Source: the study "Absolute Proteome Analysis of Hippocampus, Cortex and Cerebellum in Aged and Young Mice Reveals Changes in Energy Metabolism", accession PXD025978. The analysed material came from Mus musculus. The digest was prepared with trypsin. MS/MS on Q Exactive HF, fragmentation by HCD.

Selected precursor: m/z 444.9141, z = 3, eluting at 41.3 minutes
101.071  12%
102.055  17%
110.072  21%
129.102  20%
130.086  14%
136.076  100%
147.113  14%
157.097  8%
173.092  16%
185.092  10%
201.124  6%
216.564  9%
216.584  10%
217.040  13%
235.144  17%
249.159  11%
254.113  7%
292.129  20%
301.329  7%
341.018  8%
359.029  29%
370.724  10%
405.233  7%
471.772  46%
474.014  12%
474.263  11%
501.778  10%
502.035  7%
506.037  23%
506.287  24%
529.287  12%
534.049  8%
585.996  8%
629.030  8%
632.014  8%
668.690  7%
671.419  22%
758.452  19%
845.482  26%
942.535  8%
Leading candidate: GAYVPSSPTRLGK - high
Mods: none; Chemical formula: C59H97N17O18; Precursor error: +0.5 ppm; Intensity explained: 51%; Backbone bonds with an ion: 6 of 12; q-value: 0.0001; Protein: WD repeat domain phosphoinositide-interacting protein 2 (Wipi2, Q80W47); Taxon: Mus musculus; Neutral mass: 1331.720 Da; Order not shown by the fragments: G1-Y3, P8-G12
Marked peaks:
- 147.113: y1
- 671.419: y6
- 758.452: y7
- 845.482: y8
- 942.535: y9
- 471.772: y9^2
- 292.129: b3
- 129.102: y1-H2O
- 130.086: y1-NH3
- 370.724: y7-H2O^2
- 101.071: a2
- 157.097: PS-CO internal
- 185.092: PS internal
- 136.076: Imm-Y